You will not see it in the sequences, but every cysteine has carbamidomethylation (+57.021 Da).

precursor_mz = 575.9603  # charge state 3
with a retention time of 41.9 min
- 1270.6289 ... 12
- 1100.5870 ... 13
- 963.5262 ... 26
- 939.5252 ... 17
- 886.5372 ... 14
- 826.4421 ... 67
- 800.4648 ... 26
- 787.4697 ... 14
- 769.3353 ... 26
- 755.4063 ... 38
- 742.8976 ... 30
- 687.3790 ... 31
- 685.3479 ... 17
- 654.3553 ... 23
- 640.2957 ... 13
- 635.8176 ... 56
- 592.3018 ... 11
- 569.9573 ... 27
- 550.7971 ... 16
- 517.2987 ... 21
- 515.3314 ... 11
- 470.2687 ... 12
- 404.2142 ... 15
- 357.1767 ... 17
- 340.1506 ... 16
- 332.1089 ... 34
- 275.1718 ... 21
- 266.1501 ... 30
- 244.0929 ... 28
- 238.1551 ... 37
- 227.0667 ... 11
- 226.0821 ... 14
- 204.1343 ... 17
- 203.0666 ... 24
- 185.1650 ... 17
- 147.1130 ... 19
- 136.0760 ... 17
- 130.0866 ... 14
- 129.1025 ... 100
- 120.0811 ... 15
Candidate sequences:
  QDLVSDEIATHIEAGK (99%)
Molecular formula: C73H120N20O28
Precursor mass error: +0.6 ppm
From protein: Recombination-associated protein RdgC (rdgC, Q7N0G0)
Measured neutral mass: 1724.859 Da
Order not fixed by the main ion series: Q1-D2, D6-E7
Peak identities:
- 1270.6289 ... 12 (y12+)
- 1100.5870 ... 13 (none)
- 963.5262 ... 26 (none)
- 939.5252 ... 17 (y9+)
- 886.5372 ... 14 (none)
- 826.4421 ... 67 (y8+)
- 800.4648 ... 26 (none)
- 787.4697 ... 14 (none)
- 769.3353 ... 26 (b7-H2O+)
- 755.4063 ... 38 (y7+)
- 742.8976 ... 30 (none)
- 687.3790 ... 31 (none)
- 685.3479 ... 17 (y13++)
- 654.3553 ... 23 (y6+)
- 640.2957 ... 13 (b6-H2O+)
- 635.8176 ... 56 (y12++)
- 592.3018 ... 11 (y11++)
- 569.9573 ... 27 (precursor-H2O+++)
- 550.7971 ... 16 (none)
- 517.2987 ... 21 (y5+)
- 515.3314 ... 11 (none)
- 470.2687 ... 12 (y9++)
- 404.2142 ... 15 (y4+)
- 357.1767 ... 17 (b3+)
- 340.1506 ... 16 (b3-NH3+)
- 332.1089 ... 34 (SDE internal)
- 275.1718 ... 21 (y3+)
- 266.1501 ... 30 (none)
- 244.0929 ... 28 (b2+)
- 238.1551 ... 37 (none)
- 227.0667 ... 11 (b2-NH3+)
- 226.0821 ... 14 (b2-H2O+)
- 204.1343 ... 17 (y2+)
- 203.0666 ... 24 (SD internal)
- 185.1650 ... 17 (none)
- 147.1130 ... 19 (y1+)
- 136.0760 ... 17 (none)
- 130.0866 ... 14 (y1-NH3+)
- 129.1025 ... 100 (y1-H2O+)
- 120.0811 ... 15 (none)

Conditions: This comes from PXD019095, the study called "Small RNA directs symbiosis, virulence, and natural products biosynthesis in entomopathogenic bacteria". This one is from Photorhabdus laumondii. The digestion used trypsin. The spectra were recorded on Q Exactive.